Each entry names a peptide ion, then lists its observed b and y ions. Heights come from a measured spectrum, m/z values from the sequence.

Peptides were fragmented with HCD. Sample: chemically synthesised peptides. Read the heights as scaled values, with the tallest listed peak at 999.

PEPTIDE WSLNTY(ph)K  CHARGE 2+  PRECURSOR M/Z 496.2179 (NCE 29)
147.113,100 = y1
274.119,180 = b2
359.662,10 = y5^2
387.203,10 = b3
390.142,240 = y2
491.190,320 = y3
605.233,589 = y4
718.317,719 = y5
805.349,999 = y6

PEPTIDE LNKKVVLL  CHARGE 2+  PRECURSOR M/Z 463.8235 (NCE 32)
132.102,919 = y1
228.134,180 = b2
245.186,390 = y2
341.734,180 = b6^2
407.281,330 = y7^2
571.418,140 = y5
583.393,270 = b5
682.461,999 = b6
699.513,270 = y6
795.545,240 = b7
813.556,150 = y7

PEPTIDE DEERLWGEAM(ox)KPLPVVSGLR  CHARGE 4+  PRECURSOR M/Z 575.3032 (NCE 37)
175.119,230 = y1
216.632,20 = y4^2
245.077,100 = b2
265.614,20 = b4^2
288.203,30 = y2
345.224,240 = y3
364.227,100 = y7^2
432.257,999 = y4
443.706,40 = b7^2
486.894,10 = b12^3
508.228,20 = b8^2
530.221,190 = b4
531.325,909 = y5
533.343,40 = y10^2
543.746,20 = b9^2
590.331,10 = y16^3
630.393,210 = y6
643.305,230 = b5
727.446,300 = y7
729.838,100 = b12^2
786.380,130 = b13^2
829.384,180 = b6
834.906,10 = b14^2
840.530,30 = y8
884.440,40 = b15^2
886.405,100 = b7
937.583,370 = y9
1015.448,140 = b8
1065.678,30 = y10
1086.485,70 = b9
1233.521,100 = b10
1361.615,20 = b11

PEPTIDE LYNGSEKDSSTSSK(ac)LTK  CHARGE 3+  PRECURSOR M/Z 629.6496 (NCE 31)
147.113,60 = y1
248.160,110 = y2
277.155,180 = b2
361.245,50 = y3
391.198,20 = b3
531.350,40 = y4
612.328,90 = y11^2
618.382,90 = y5
676.849,30 = y12^2
705.414,190 = y6
720.365,80 = y13^2
748.876,260 = y14^2
805.897,999 = y15^2
887.429,360 = y16^2
893.494,80 = y8
980.526,110 = y9
1095.553,140 = y10
1223.648,20 = y11
1352.690,20 = y12

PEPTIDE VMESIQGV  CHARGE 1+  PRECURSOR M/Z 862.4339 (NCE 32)
118.086,151 = y1
231.116,999 = b2
303.166,494 = y3
360.159,535 = b3
416.250,50 = y4
447.191,858 = b4
560.275,282 = b5
688.333,40 = b6

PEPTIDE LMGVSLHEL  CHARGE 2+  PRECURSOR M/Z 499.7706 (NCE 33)
132.102,30 = y1
245.132,240 = b2
261.145,20 = y2
302.153,180 = b3
398.203,769 = y3
443.229,20 = y8^2
511.287,110 = y4
598.320,320 = y5
697.388,80 = y6
754.409,999 = y7
867.439,30 = b8
885.450,320 = y8

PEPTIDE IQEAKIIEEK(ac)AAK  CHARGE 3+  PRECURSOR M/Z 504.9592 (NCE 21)
147.113,20 = y1
242.150,220 = b2
371.193,30 = b3
398.750,20 = b7^2
415.735,20 = y7^2
459.293,20 = y4
472.277,10 = y8^2
527.793,10 = b9^2
536.324,50 = y9^2
570.325,20 = b5
571.843,100 = y10^2
588.335,50 = y5
636.364,999 = y11^2
648.364,20 = b11^2
683.409,30 = b6
683.882,10 = b12^2
700.393,509 = y12^2
717.378,100 = y6
830.462,40 = y7
943.546,30 = y8

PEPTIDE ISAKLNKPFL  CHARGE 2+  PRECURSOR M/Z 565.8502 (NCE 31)
132.102,40 = y1
201.123,300 = b2
279.170,150 = y2
376.223,569 = y3
400.255,140 = b4
426.769,50 = b8^2
430.274,310 = y7^2
465.792,370 = y8^2
500.303,190 = b9^2
504.318,100 = y4
509.308,999 = y9^2
513.340,140 = b5
618.361,230 = y5
627.382,90 = b6
731.445,390 = y6
755.477,170 = b7
859.540,180 = y7
930.577,190 = y8
1017.609,200 = y9

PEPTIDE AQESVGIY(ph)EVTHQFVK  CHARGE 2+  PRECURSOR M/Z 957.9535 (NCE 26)
147.113,160 = y1
200.103,420 = b2
246.181,160 = y2
329.146,280 = b3
393.250,150 = y3
416.178,170 = b4
515.246,150 = b5
521.308,230 = y4
658.367,160 = y5
685.352,60 = b7
700.834,330 = y11^2
750.368,240 = y12^2
759.415,210 = y6
761.832,50 = b13^2
793.884,430 = y13^2
858.406,370 = y14^2
884.901,60 = b15^2
987.526,70 = y8
1230.555,480 = y9
1343.640,140 = y10
1400.661,999 = y11
1499.729,160 = y12
1586.761,80 = y13